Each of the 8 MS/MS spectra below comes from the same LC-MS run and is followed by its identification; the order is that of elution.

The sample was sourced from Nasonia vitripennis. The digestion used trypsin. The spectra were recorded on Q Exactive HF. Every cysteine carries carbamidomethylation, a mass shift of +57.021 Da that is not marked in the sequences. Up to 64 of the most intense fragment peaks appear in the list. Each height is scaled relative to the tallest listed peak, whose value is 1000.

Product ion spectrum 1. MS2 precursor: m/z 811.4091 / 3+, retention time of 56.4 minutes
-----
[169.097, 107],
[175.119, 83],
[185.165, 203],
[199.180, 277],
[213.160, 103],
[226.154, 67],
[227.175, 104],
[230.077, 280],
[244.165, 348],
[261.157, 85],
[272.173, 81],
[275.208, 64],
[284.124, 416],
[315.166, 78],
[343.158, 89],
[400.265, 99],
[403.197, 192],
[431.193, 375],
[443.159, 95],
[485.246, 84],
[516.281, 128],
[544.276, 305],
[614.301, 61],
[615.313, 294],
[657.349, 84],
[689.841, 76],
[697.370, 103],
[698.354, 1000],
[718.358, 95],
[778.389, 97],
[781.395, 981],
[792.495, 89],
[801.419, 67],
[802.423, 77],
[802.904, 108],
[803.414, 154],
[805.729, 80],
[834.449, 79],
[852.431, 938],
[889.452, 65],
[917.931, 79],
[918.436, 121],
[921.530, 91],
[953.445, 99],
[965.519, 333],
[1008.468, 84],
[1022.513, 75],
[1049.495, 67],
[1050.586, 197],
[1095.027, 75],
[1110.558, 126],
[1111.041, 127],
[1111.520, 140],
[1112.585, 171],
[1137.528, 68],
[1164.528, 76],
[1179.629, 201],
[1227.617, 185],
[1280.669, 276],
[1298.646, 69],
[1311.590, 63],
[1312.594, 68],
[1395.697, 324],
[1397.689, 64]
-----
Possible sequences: {"VLSNLAHVSTVFDCSDKSVEPK": "probable, 90%"}
Marked peaks: 185.165 [a2+] | 213.160 [b2+] | 226.154 [y2-H2O+] | 244.165 [y2+] | 778.389 [y21+++] | 802.423 [y7+] | 805.729 [prec-NH3+++] | 889.452 [y8+] | 917.931 [y16++] | 918.436 [y16++ M+1] | 921.530 [b9+] | 953.445 [y17++] | 1049.495 [y9+] | 1095.027 [b20++] | 1164.528 [y10+] | 1311.590 [y11+] | 1312.594 [y11+ M+1]
Further peaks fit a co-eluting peptide: LIPADFIAPAQSHNK (2+, m/z 811.44): 227.175 [b2+] | 261.157 [y2+] | 485.246 [y4+] | 781.395 [y7+] | 852.431 [y8+] | 965.519 [y9+] | 1112.585 [y10+] | 1227.617 [y11+] | 1298.646 [y12+] | 1395.697 [y13+]

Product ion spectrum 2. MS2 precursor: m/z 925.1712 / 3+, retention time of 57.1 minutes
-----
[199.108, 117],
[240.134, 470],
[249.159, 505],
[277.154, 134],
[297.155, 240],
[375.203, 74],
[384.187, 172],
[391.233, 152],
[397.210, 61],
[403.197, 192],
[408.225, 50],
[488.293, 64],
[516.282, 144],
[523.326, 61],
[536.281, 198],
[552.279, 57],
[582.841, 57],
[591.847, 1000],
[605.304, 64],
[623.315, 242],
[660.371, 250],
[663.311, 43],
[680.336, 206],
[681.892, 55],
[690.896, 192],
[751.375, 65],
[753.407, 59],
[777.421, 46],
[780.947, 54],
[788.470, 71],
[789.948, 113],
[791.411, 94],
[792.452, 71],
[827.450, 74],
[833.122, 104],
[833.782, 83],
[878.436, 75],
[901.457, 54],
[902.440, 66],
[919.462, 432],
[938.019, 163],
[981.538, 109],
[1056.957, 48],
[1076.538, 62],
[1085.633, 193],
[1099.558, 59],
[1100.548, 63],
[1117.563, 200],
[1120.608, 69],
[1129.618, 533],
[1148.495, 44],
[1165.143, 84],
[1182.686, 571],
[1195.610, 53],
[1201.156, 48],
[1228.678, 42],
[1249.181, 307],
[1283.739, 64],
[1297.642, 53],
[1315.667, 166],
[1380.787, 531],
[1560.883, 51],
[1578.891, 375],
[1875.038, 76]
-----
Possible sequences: {"YIPAAPAQSPAQPTPTPPTVKPATPFK": "secure, 99%"}
Marked peaks: 199.108 [internal-PT] | 240.134 [internal-PAA] | 249.159 [a2+] | 277.154 [b2+] | 297.155 [internal-PAQ] | 384.187 [internal-PAQS] | 391.233 [y3+] | 397.210 [internal-PTPT] | 408.225 [internal-PAAPA] | 516.282 [b5+] | 523.326 [internal-PPTVK] | 536.281 [internal-PAAPAQ] | 552.279 [internal-PAQSPA] | 582.841 [y11-H2O++] | 591.847 [y11++] | 660.371 [y6+] | 681.892 [y13-H2O++] | 690.896 [y13++] | 780.947 [y15-H2O++] | 788.470 [y7+] | 789.948 [y15++] | 833.122 [y25+++] | 938.019 [y18++] | 981.538 [y19++] | 1085.633 [y10+] | 1120.608 [y22-H2O++] | 1129.618 [y22++] | 1182.686 [y11+] | 1195.610 [b12+] | 1249.181 [y25++] | 1283.739 [y12+] | 1380.787 [y13+] | 1560.883 [y15-H2O+] | 1578.891 [y15+] | 1875.038 [y18+]

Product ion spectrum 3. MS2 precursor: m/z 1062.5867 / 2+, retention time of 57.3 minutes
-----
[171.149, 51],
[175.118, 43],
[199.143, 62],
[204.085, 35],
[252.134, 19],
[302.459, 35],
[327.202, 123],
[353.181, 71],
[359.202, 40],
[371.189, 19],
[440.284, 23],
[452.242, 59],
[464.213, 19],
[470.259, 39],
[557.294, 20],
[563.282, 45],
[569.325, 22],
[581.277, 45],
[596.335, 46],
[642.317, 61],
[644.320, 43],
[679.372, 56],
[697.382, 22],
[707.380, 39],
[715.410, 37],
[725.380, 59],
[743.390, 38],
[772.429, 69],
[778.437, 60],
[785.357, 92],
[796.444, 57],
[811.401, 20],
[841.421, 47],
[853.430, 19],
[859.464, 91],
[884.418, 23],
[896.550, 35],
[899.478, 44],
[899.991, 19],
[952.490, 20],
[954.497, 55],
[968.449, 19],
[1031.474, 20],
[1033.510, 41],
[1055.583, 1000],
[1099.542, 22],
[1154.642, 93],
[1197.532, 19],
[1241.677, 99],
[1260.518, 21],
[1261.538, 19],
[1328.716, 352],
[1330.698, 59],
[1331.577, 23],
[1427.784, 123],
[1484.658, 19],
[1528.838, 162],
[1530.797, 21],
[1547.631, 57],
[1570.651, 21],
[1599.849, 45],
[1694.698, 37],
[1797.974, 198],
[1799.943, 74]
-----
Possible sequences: {"VVQPTATVSSVPVSGPTTGIAR": "secure, 99%"}
Marked peaks: 171.149 [a2+] | 175.118 [y1+] | 199.143 [b2+] | 327.202 [b3+] | 371.189 [internal-PTAT] | 470.259 [internal-PTATV] | 557.294 [internal-PTATVS] | 569.325 [y12-NH3++] | 596.335 [b6+] | 679.372 [b7-H2O+] | 697.382 [b7+] | 715.410 [y7+] | 772.429 [y8+] | 778.437 [b8-H2O+] | 796.444 [b8+] | 859.464 [y9+] | 899.478 [y19++] | 954.497 [y20-H2O++] | 1055.583 [y11+] | 1154.642 [y12+] | 1241.677 [y13+] | 1328.716 [y14+] | 1427.784 [y15+] | 1528.838 [y16+] | 1599.849 [y17+] | 1797.974 [y19+]

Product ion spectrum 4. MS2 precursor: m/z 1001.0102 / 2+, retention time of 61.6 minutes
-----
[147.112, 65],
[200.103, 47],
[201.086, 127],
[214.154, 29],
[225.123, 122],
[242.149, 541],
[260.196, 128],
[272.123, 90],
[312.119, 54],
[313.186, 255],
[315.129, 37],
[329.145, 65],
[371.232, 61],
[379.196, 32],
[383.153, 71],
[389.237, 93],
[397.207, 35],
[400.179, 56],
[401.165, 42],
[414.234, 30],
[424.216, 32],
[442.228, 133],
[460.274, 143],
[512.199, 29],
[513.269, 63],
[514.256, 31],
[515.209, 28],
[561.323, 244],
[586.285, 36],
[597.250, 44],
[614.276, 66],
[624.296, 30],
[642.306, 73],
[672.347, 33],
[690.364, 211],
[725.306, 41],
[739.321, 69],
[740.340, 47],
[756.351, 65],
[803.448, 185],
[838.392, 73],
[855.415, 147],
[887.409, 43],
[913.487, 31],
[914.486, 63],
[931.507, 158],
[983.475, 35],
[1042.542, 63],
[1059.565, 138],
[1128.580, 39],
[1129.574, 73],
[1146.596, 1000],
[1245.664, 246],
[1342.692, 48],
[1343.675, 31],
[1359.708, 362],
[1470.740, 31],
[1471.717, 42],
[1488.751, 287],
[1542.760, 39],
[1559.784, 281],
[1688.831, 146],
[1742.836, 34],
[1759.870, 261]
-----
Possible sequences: {"LQAEAENVSQQLETAELK": "secure, 99%"}
Marked peaks: 147.112 [y1+] | 200.103 [internal-QA] | 201.086 [internal-AE] | 214.154 [a2+] | 225.123 [b2-NH3+] | 242.149 [b2+] | 260.196 [y2+] | 272.123 [internal-AEA] | 313.186 [b3+] | 315.129 [internal-AEN] | 329.145 [internal-QAE] | 371.232 [y3-H2O+] | 389.237 [y3+] | 400.179 [internal-QAEA] | 401.165 [internal-AEAE] | 414.234 [a4+] | 424.216 [b4-H2O+] | 442.228 [b4+] | 460.274 [y4+] | 513.269 [b5+] | 561.323 [y5+] | 624.296 [b6-H2O+] | 642.306 [b6+] | 672.347 [y6-H2O+] | 690.364 [y6+] | 739.321 [b7-NH3+] | 756.351 [b7+] | 803.448 [y7+] | 838.392 [b8-NH3+] | 855.415 [b8+] | 914.486 [y8-NH3+] | 931.507 [y8+] | 1042.542 [y9-NH3+] | 1059.565 [y9+] | 1128.580 [y10-H2O+] | 1129.574 [y10-NH3+] | 1146.596 [y10+] | 1245.664 [y11+] | 1342.692 [y12-NH3+] | 1359.708 [y12+] | 1470.740 [y13-H2O+] | 1471.717 [y13-NH3+] | 1488.751 [y13+] | 1542.760 [y14-NH3+] | 1559.784 [y14+] | 1688.831 [y15+] | 1742.836 [y16-NH3+] | 1759.870 [y16+]

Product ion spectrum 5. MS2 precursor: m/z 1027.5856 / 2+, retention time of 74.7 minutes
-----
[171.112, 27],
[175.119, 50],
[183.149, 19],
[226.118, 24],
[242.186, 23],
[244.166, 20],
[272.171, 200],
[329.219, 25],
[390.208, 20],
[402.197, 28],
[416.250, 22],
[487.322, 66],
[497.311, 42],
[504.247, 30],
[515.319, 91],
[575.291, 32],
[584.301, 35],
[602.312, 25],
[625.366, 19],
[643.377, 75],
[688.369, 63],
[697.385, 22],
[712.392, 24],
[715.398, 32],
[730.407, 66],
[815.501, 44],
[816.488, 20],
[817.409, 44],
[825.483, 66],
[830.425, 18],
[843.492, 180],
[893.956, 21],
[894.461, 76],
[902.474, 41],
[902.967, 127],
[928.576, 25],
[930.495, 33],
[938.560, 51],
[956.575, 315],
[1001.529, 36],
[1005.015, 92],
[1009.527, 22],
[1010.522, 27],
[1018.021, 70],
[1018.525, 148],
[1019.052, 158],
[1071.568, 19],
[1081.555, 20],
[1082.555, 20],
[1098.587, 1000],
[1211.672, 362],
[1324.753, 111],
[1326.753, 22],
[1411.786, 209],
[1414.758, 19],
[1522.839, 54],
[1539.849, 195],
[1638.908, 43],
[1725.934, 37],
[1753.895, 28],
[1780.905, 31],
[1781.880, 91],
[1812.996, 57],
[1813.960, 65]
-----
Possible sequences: {"KISSVQSIIPALELANSQR": "secure, 99%"}
Marked peaks: 175.119 [y1+] | 242.186 [b2+] | 329.219 [b3+] | 390.208 [y3+] | 402.197 [internal-SSVQ] | 416.250 [b4+] | 487.322 [a5+] | 497.311 [b5-H2O+] | 504.247 [y4+] | 515.319 [b5+] | 575.291 [y5+] | 625.366 [b6-H2O+] | 643.377 [b6+] | 688.369 [y6+] | 697.385 [y13-H2O++] | 712.392 [b7-H2O+] | 730.407 [b7+] | 815.501 [a8+] | 817.409 [y7+] | 825.483 [b8-H2O+] | 843.492 [b8+] | 928.576 [a9+] | 930.495 [y8+] | 938.560 [b9-H2O+] | 956.575 [b9+] | 1001.529 [y9+] | 1081.555 [y10-NH3+] | 1082.555 [y10-NH3+ M+1] | 1098.587 [y10+] | 1211.672 [y11+] | 1324.753 [y12+] | 1411.786 [y13+] | 1522.839 [y14-NH3+] | 1539.849 [y14+] | 1638.908 [y15+] | 1725.934 [y16+] | 1812.996 [y17+]

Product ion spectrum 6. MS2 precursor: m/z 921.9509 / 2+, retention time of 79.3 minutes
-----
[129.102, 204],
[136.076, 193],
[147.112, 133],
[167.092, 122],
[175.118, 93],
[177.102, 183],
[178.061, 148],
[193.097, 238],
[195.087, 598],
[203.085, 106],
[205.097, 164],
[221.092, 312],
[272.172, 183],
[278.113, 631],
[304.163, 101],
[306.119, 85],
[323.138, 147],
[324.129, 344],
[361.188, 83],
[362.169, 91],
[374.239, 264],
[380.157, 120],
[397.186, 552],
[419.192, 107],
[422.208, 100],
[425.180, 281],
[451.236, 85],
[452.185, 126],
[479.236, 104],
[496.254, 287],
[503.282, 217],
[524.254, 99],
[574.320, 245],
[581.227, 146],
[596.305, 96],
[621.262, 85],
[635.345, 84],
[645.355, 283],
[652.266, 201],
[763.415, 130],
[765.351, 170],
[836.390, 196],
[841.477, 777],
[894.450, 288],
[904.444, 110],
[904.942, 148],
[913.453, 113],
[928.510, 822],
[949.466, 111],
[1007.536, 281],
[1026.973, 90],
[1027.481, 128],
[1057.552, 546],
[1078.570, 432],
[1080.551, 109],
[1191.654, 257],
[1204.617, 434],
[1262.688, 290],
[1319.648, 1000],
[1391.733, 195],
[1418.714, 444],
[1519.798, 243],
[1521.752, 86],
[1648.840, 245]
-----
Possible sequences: {"GYGFVDFESPVAAEGAVK": "secure, 99%"}
Marked peaks: 129.102 [y1-H2O+] | 136.076 [Imm-Y] | 147.112 [y1+] | 177.102 [internal-GF-CO] | 193.097 [a2+] | 205.097 [internal-GF] | 221.092 [b2+] | 278.113 [b3+] | 304.163 [internal-GFV] | 362.169 [internal-FVD] | 374.239 [y4+] | 397.186 [a4+] | 419.192 [internal-GFVD] | 425.180 [b4+] | 496.254 [a5+] | 503.282 [y5+] | 524.254 [b5+] | 574.320 [y6+] | 621.262 [b6-H2O+] | 645.355 [y7+] | 841.477 [y9+] | 928.510 [y10+] | 1057.552 [y11+] | 1204.617 [y12+] | 1319.648 [y13+] | 1418.714 [y14+]

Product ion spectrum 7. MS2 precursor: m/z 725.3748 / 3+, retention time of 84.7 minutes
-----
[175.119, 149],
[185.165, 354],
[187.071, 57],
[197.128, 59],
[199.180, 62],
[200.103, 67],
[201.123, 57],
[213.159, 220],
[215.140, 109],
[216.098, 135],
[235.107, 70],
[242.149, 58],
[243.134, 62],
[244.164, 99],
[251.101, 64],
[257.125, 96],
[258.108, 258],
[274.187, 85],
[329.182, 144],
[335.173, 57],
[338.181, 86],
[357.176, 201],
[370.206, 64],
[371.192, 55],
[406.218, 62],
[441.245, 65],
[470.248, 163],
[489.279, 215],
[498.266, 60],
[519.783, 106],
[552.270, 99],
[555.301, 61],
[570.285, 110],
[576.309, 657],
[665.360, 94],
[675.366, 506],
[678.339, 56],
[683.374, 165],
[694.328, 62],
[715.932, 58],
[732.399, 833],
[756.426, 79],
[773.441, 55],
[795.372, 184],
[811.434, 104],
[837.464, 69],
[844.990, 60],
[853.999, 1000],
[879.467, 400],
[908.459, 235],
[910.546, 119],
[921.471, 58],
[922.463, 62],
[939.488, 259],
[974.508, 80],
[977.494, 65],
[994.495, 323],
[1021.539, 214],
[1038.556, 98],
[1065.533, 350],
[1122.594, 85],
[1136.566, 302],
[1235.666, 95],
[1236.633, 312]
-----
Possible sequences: {"ELAQQIQQVAADFGVSSQVR": "secure, 99%"}
Marked peaks: 175.119 [y1+] | 187.071 [internal-AD] | 200.103 [internal-AQ] | 215.140 [a2+] | 216.098 [internal-SQ] | 242.149 [internal-QI] | 243.134 [b2+] | 257.125 [internal-QQ] | 258.108 [internal-AAD] | 274.187 [y2+] | 357.176 [internal-VAAD] | 370.206 [internal-QQI] | 441.245 [internal-LAQQ] | 489.279 [y4+] | 498.266 [internal-QQIQ] | 570.285 [b5+] | 576.309 [y5+] | 665.360 [b6-H2O+] | 683.374 [b6+] | 732.399 [y7+] | 811.434 [b7+] | 879.467 [y8+] | 921.471 [b8-H2O+] | 922.463 [b8-NH3+] | 939.488 [b8+] | 994.495 [y9+] | 1021.539 [b9-NH3+] | 1038.556 [b9+] | 1065.533 [y10+] | 1136.566 [y11+]
Further peaks fit a co-eluting peptide: IVSQLLTLMDGMK (2+, m/z 724.90): 213.159 [b2+] | 335.173 [y3+] | 694.328 [y6+] | 795.372 [y7+] | 908.459 [y8+] | 1236.633 [y11+]

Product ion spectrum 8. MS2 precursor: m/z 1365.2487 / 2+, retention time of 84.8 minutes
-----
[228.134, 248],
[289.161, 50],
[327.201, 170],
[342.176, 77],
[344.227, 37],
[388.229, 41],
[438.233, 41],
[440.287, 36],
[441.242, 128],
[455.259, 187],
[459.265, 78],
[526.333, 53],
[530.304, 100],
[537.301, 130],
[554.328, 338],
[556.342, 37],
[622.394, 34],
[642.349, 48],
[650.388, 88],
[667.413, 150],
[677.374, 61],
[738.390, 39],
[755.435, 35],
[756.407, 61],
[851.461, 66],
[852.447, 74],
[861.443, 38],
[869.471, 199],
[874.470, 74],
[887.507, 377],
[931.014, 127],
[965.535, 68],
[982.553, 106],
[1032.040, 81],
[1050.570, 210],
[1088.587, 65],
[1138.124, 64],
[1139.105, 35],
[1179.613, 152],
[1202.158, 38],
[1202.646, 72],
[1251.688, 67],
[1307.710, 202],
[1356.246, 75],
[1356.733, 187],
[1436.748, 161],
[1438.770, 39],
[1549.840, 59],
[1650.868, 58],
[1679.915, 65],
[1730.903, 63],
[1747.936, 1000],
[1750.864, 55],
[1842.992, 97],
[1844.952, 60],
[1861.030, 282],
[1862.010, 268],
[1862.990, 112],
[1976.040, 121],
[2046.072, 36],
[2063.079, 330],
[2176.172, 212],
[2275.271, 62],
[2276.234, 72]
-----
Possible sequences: {"INVQVISDLPTLEKEYPLFAAVNR": "secure, 99%"}
Marked peaks: 228.134 [b2+] | 289.161 [y2+] | 327.201 [b3+] | 342.176 [internal-NVQ] | 388.229 [y3+] | 438.233 [b4-NH3+] | 440.287 [internal-VQVI] | 441.242 [internal-NVQV] | 455.259 [b4+] | 459.265 [y4+] | 526.333 [a5+] | 530.304 [y5+] | 537.301 [b5-NH3+] | 554.328 [b5+] | 650.388 [b6-NH3+] | 667.413 [b6+] | 677.374 [y6+] | 851.461 [b8-H2O+] | 852.447 [b8-NH3+] | 869.471 [b8+] | 874.470 [y15++] | 887.507 [y8+] | 931.014 [y16++] | 965.535 [b9-NH3+] | 982.553 [b9+] | 1032.040 [y18++] | 1050.570 [y9+] | 1088.587 [y19++] | 1138.124 [y20++] | 1179.613 [y10+] | 1202.158 [y21++] | 1251.688 [y22++] | 1307.710 [y11+] | 1356.246 [prec-H2O++] | 1356.733 [prec-NH3++] | 1436.748 [y12+] | 1549.840 [y13+] | 1650.868 [y14+] | 1679.915 [b15+] | 1730.903 [y15-NH3+] | 1747.936 [y15+] | 1842.992 [b16+] | 1861.030 [y16+] | 1976.040 [y17+] | 2046.072 [y18-NH3+] | 2063.079 [y18+] | 2176.172 [y19+]